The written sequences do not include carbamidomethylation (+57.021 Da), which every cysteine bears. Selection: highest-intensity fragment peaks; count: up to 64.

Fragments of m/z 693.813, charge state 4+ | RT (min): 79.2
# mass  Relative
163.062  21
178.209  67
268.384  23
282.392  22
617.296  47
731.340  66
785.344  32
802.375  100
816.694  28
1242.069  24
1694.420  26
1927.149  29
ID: LVDYDFTAAMEDELDEIANGQEQR
How sure: 60%
Peak assignments:
617.296: y5
731.340: y6
802.375: y7
785.344: y7-17

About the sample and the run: The biological source of the sample is Mycolicibacterium smegmatis. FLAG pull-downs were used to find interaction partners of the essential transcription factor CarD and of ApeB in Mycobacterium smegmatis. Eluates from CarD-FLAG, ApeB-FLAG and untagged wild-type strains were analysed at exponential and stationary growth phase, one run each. Recorded for this sample: material: cells; genotype: CarD-FLAG; treatment: anhydrotetracycline induction; dose: 1 ng/mL anhydrotetracycline; time: exponential phase (6 h); medium: Middlebrook 7H9 with 0.2% glycerol and 0.05% Tween 80; extract: anti-FLAG immunoprecipitation eluate. The proteins underwent trypsin digestion. Fragment spectra were generated by HCD and measured on Orbitrap Fusion Lumos.